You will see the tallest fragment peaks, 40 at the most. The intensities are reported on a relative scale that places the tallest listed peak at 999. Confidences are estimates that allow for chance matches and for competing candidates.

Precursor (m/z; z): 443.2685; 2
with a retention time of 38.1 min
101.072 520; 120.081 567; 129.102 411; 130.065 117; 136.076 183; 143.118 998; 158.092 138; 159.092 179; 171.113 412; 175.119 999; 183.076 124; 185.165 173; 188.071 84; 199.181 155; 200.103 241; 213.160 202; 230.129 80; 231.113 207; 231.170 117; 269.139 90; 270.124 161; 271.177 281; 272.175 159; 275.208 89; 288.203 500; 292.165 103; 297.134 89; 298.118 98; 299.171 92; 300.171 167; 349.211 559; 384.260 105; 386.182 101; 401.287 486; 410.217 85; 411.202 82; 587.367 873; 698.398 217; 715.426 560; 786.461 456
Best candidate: VAQWLLR 99%
Molecular formula: C42H68N12O9; Precursor error: -0.9 ppm; Bond coverage: 6 of 6; Observed mass: 884.522 Da; Stretches of unproven order: none
Peaks accounted for: 175.119 [y(1)+], 143.118 [a(2)+], 587.367 [y(4)+], 715.426 [y(5)+], 101.072 [imm Q], 288.203 [y(2)+], 401.287 [y(3)+], 786.461 [y(6)+], 171.113 [b(2)+], 271.177 [a(3)+], 200.103 [internal AQ], 698.398 [y(5)-NH3+], 159.092 [imm W], 300.171 [internal WL], 272.175 [internal WL-CO], 158.092 [y(1)-NH3+], 384.260 [y(3)-NH3+], 386.182 [internal AQW], 299.171 [b(3)+]

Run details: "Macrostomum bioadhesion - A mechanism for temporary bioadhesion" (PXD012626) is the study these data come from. The material is from Macrostomum lignano. Protein digestion was performed with trypsin. Fragmentation: HCD; instrument: Q Exactive.